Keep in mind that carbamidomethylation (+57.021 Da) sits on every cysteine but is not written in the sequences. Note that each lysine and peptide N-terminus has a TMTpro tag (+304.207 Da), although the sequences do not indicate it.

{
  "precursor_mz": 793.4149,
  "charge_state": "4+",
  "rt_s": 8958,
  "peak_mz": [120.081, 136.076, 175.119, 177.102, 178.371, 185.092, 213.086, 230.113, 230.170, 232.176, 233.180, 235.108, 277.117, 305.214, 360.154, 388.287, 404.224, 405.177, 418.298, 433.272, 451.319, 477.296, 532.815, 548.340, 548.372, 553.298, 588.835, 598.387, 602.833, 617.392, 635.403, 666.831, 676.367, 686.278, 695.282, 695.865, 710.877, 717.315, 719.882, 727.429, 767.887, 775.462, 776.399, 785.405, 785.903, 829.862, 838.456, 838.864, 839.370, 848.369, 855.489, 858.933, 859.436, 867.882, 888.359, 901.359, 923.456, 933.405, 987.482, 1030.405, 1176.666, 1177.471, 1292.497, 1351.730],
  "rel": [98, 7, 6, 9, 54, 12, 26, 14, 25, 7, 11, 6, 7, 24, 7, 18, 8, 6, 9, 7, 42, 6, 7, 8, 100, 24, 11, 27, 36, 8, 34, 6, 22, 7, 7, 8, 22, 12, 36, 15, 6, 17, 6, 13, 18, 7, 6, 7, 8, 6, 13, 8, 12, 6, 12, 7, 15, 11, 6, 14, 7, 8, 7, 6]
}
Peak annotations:
y1 451.319
y2 598.387
y3 727.429
y4 855.489
b8²⁺ 553.298
b9²⁺ 602.833
b10 1351.730
b10²⁺ 676.367
b11²⁺ 719.882
b12²⁺ 785.405
b13²⁺ 858.933
b14²⁺ 923.456
b15²⁺ 987.482
y4-NH3 838.456
b11-H2O²⁺ 710.877
b12-H2O²⁺ 776.399
int FEQ 405.177
Imm-F 120.081
intact tag 305.214
b12²⁺ 13C 785.903
b13²⁺ 13C 859.436
Assignment: RIEGGSSNVFSMFEQTQIQEFK (confidence 0.99)
Modified residues: only the fixed ones | Formula: C128[13C]14H222N32[15N]4O43S | Monoisotopic mass: 3169.6363 Da | Explained intensity: 44% | Neutral mass: 3169.630 Da

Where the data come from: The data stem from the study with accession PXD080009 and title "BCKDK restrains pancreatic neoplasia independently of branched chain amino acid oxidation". The sample derives from Mus musculus. Pancreas ground under liquid nitrogen, lysed with SDC, S-trap tryptic digestion, TMTpro 16-plex labelling, Fe-NTA phosphopeptide enrichment, nanoLC Orbitrap Fusion Lumos with FAIMS, DDA hrMS2. Sample details: material: pancreas tissue; extract: phosphopeptide enrichment (Fe-NTA). Proteins were subjected to digestion with trypsin. Mass spectrometer: Orbitrap Fusion Lumos. Fragmentation method: HCD.